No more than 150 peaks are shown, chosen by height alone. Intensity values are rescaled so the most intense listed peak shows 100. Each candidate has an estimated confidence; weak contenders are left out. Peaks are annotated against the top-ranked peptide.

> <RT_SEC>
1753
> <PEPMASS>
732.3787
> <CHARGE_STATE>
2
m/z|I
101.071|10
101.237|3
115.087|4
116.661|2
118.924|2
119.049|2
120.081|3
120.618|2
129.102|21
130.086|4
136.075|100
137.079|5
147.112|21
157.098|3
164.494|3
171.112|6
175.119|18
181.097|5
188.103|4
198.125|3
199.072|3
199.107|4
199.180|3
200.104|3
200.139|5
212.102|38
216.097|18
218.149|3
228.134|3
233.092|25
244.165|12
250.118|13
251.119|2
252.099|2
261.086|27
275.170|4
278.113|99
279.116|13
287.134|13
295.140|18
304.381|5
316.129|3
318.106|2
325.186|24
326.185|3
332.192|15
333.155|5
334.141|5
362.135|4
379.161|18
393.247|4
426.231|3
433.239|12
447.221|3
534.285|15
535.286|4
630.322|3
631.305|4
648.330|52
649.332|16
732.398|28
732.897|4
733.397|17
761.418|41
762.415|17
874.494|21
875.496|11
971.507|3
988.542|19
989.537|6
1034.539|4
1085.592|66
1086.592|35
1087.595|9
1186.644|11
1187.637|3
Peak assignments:
147.112,y1 +K
218.149,y2 +A
275.170,y3 +G
332.192,y4 +G
433.239,y5 +T
534.285,y6 +T
648.330,y7 +N
761.418,y8 +I
874.494,y9 +L
988.542,y10 +N
1085.592,y11 +P
1186.644,y12 +T
278.113,b2 +YN
379.161,b3 +T
129.102,y1-H2O
130.086,y1-NH3
200.139,y2-H2O
630.322,y7-H2O
631.305,y7-NH3
971.507,y10-NH3
261.086,b2-NH3
362.135,b3-NH3
250.118,a2
171.112,int TP-CO
181.097,int TP-H2O
188.103,int NT-CO
199.107,int TP
212.102,int PN
216.097,int NT
228.134,int NL
287.134,int TGGA
325.186,int PNL
426.231,int TPNL
136.075,imm. Y
137.079,imm. Y 13C
251.119,a2 13C
279.116,b2 13C
535.286,y6 13C
649.332,y7 13C
762.415,y8 13C
875.496,y9 13C
989.537,y10 13C
1086.592,y11 13C
1087.595,y11 13C2
1187.637,y12 13C
Peptide call: YNTPNLINTTGGAK - very high, 99%
PTMs: none
Formula: C63H102N18O22
Calculated mass: 1462.7416 Da
Precursor error: +0.8 ppm
Matched intensity: 80%
Backbone bonds with an ion: 12 of 13
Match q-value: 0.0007
Measured neutral mass: 1462.743 Da
Residues whose order the peaks leave open: Y1-N2

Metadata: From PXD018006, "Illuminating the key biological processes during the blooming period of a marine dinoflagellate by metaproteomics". Sample origin: Prorocentrum donghaiense. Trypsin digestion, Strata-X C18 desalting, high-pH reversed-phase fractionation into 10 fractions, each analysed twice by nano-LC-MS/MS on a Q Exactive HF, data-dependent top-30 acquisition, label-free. The sample: material: cells (field phytoplankton); setting: coastal sea, dinoflagellate bloom area; extract: tryptic peptides, high-pH reversed-phase fraction. Proteins were subjected to digestion with trypsin. The peptide ions were fragmented by HCD; the mass spectrometer was Q Exactive HF.